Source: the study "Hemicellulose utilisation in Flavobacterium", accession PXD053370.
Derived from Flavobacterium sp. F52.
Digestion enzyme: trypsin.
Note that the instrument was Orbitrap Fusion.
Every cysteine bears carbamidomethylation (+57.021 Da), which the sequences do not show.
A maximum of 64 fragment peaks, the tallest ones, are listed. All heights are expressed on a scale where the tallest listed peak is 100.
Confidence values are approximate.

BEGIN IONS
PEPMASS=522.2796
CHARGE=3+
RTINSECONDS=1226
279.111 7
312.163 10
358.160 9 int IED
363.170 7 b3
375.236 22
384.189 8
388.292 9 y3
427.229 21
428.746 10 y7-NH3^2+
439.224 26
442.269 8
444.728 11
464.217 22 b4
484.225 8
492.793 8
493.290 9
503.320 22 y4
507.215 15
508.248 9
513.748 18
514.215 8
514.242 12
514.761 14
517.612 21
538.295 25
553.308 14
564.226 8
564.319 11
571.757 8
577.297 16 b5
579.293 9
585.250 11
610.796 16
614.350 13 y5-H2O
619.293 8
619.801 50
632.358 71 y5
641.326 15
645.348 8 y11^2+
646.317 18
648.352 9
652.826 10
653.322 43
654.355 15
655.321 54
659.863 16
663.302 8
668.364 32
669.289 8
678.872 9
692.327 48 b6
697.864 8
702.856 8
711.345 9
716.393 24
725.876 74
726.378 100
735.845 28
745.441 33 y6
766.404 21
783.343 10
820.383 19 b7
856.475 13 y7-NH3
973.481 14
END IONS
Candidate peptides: {"M(+15.99)KSTLDQIEDIKK": "very strong"}
Modified residues: oxidation on M1
Formula: C66H117N17O24S
Calculated mass: 1563.8178 Da
Intensity explained: 25%
Measured neutral mass: 1563.817 Da